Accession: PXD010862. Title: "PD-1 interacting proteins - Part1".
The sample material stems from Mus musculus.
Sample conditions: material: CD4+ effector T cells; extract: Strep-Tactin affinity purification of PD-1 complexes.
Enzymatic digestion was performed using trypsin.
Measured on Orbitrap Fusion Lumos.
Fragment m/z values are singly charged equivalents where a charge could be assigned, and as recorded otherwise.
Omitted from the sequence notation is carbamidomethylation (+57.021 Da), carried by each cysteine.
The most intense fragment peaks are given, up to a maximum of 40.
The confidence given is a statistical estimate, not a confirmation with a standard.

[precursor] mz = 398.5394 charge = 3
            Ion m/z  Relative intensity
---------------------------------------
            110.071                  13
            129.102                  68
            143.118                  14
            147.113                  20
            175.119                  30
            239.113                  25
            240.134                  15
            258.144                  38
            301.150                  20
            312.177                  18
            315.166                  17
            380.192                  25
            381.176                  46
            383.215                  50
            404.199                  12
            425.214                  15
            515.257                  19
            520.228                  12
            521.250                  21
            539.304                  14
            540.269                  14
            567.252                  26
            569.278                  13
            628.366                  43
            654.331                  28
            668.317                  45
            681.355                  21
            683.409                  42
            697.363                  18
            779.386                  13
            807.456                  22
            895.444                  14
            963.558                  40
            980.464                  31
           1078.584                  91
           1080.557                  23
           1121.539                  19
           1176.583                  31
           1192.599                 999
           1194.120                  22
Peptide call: THTTVS[Formyl]GVAHR, 0.40
Measured neutral mass: 1192.596 Da
Matched peaks: immonium H = 110.07; y1 = 175.12; b2 = 239.11; y2 = 312.18; y3 = 383.22; y5 = 539.30; y6 = 654.33